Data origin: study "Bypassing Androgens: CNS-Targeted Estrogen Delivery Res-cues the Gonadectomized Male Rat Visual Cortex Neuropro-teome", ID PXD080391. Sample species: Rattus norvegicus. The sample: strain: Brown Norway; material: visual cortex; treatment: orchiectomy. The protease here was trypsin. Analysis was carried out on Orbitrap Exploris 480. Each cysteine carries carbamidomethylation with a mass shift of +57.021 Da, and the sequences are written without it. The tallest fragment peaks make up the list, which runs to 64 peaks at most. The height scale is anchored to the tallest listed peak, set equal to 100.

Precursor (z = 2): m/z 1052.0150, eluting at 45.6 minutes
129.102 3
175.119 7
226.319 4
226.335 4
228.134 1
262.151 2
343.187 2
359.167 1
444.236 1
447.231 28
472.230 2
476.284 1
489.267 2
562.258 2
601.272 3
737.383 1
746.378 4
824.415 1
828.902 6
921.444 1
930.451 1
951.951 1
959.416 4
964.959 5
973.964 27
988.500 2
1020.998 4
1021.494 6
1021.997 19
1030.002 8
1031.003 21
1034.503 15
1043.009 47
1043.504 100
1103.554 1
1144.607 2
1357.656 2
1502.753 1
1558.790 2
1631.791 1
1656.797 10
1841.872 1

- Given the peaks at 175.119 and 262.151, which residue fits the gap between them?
  Spacing 87.032 -> serine (S), residue mass 87.032.

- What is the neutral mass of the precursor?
  The expression (m/z − 1.00728) × 2 evaluates to 2102.015 Da.

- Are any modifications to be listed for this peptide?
  No reportable modification.

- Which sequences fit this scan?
  #1 WREEQTERLEALDANSR	high

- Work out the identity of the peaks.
  y1 +R: 175.119
y2 +S: 262.151
y4 +AN: 447.231
y5 +D: 562.258
y7 +AL: 746.378
y9 +LE: 988.500
y10 +R: 1144.607
y13 +QTE: 1502.753
y14 +E: 1631.791
b2 +WR: 343.187
b3 +E: 472.230
b4 +E: 601.272
b7 +QTE: 959.416
b10 +RLE: 1357.656
b13 +ALD: 1656.797
b13^2: 828.902
b15 +AN: 1841.872
b15^2: 921.444
b16^2 +S: 964.959
y3-17: 359.167
a3: 444.236
precursor-18^2: 1043.009
precursor-17^2: 1043.504

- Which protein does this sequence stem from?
  Clathrin light chain A (Clta, P08081), residues 113 to 129.